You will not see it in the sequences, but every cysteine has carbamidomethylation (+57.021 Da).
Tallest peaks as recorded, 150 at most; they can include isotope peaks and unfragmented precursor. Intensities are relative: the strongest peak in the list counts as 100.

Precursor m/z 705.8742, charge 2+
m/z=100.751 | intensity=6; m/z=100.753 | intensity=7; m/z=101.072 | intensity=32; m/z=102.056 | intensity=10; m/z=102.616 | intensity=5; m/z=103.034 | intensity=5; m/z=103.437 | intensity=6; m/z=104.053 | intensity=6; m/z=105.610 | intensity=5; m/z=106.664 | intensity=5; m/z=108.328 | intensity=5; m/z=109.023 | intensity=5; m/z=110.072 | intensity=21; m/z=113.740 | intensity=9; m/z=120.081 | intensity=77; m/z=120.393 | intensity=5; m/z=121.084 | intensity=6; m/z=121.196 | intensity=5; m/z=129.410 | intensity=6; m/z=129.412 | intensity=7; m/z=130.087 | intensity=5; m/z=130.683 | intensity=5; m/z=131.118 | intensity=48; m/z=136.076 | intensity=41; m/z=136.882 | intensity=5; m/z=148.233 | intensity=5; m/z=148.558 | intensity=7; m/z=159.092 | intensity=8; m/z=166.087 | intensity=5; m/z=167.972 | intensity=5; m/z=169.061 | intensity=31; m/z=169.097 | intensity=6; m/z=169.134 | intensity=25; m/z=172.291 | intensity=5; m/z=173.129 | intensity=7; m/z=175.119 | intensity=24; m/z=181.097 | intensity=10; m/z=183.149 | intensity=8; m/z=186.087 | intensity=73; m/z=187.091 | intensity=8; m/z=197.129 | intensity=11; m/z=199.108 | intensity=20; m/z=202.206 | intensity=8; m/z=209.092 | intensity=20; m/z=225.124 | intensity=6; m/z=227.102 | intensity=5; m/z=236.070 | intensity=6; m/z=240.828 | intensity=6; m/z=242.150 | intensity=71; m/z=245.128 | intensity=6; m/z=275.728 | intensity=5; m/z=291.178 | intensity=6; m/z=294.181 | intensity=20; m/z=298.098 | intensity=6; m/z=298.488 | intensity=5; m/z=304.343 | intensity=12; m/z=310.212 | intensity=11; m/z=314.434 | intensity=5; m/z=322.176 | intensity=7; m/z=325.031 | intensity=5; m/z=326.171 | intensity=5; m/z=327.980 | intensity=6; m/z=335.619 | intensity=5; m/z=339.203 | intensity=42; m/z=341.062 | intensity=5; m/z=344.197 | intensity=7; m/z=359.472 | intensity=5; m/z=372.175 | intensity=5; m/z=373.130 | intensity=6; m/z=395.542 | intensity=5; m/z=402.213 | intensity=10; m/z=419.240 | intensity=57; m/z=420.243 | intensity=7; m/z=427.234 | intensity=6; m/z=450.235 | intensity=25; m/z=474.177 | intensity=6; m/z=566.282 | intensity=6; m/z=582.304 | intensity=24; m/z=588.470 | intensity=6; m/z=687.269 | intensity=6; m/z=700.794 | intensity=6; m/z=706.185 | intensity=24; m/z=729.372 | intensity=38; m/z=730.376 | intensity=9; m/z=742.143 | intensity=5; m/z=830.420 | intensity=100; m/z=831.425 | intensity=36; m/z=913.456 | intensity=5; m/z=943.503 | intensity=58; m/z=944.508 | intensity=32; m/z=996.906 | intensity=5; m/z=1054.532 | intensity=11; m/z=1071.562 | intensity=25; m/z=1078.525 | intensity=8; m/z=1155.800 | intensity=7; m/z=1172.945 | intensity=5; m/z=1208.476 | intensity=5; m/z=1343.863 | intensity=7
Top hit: EPLQITFYPFR [0.99]
Modified residues: none; Elemental formula: C69H99N15O17; Precursor error: -0.3 ppm; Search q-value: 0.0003
Ions assigned:
830.420 → y6
120.081 → immonium F
242.150 → internal LQ
943.503 → y7
419.240 → y3
339.203 → internal PLQ
136.076 → immonium Y
729.372 → y5
831.425 → y6 iso1
101.072 → immonium Q
944.508 → y7 iso1
1071.562 → y8
450.235 → b4-18
582.304 → y4
175.119 → y1
209.092 → b2-18
199.108 → a2
1054.532 → y8-17
102.056 → a1
402.213 → y3-17
730.376 → y5 iso1
420.243 → y3 iso1
322.176 → b3-18
121.084 → immonium F iso1
245.128 → internal PF
227.102 → b2

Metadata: The protein sample was treated with trypsin for digestion. Acquisition was done on Q Exactive.